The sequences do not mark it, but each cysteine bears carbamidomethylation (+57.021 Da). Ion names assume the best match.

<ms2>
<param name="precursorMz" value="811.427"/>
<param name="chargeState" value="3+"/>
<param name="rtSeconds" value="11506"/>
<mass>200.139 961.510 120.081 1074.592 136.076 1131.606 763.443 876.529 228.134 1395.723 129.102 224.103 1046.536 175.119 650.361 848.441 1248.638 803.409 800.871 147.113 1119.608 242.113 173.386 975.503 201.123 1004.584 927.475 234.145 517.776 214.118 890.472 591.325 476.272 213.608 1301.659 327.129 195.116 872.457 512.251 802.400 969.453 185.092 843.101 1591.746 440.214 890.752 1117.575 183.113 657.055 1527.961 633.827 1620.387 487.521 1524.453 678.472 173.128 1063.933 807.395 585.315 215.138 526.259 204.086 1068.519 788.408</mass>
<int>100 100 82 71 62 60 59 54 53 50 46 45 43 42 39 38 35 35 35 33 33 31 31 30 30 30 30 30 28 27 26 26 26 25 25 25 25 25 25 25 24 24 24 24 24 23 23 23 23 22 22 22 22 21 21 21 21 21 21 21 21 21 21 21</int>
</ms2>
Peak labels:
147.113: y1
234.145: y2
476.272: y4
975.503: y8
1046.536: y9
1117.575: y10
1301.659: y12
327.129: b4
440.214: b5
890.472: b9
961.510: b10
1074.592: b11
1131.606: b12
129.102: y1-H2O
872.457: b9-H2O
224.103: internal-GPS-H2O
242.113: internal-GPS
Sequence: (pyro)-QSGAIIHTVALGPSAAQELEELSK
ID confidence: 0.99
Formula: C106H174N28O37
Matched intensity: 31%
Cleavages seen: 12 of 23
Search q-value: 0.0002
Order not shown by the fragments: Q1-A4, I6-V9, P13-S14, Q17-E20, E21-L22

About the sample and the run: Recorded for this sample: organism: human gut microbiota; material: fecal microbes (stool). The digest was prepared with trypsin. Instrument = Orbitrap Fusion; fragmentation = HCD.